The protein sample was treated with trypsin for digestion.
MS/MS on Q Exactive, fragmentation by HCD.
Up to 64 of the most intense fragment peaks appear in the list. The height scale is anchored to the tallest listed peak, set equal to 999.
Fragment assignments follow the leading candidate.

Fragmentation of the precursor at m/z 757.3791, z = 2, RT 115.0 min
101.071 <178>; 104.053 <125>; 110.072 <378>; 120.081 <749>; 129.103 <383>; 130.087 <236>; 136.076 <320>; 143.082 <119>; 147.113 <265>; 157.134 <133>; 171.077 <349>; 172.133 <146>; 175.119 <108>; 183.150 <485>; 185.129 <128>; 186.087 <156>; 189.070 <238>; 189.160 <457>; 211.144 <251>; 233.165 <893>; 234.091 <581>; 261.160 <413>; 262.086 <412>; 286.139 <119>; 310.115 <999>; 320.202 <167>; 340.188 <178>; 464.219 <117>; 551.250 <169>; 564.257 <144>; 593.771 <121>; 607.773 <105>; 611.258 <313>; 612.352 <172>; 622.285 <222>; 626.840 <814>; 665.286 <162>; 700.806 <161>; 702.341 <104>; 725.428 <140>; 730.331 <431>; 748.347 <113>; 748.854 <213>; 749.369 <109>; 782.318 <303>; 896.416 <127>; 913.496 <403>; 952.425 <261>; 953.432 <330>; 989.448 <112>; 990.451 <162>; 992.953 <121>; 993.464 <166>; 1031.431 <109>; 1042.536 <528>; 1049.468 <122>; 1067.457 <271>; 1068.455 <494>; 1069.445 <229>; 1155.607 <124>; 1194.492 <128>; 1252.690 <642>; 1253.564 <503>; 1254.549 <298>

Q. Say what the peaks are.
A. y1 +K = 147.11, y5 = 612.35, y6 +L = 725.43, y8 +GM = 913.50, y9 +E = 1042.54, y10 +I = 1155.61, y11 +P = 1252.69, y11++ = 626.84, b2 +C[Carbamidomethyl]T = 262.09, b9 = 989.45, b11 +HQ = 1254.55, y1-H2O = 129.10, y1-NH3 = 130.09, a2 = 234.09, int. PIE = 340.19, immonium Q = 101.07, immonium M = 104.05, immonium H = 110.07

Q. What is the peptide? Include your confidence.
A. C[Carbamidomethyl]TPIEGMLSHQLK (high, 99%)

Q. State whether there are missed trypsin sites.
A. Count: 0.

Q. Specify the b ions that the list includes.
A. b2, b9 and b11.

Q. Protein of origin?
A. Proliferation-associated protein 2G4 (PA2G4, Q9UQ80, Homo sapiens), residues 179 to 191 (other genes whose proteins hold it: 5).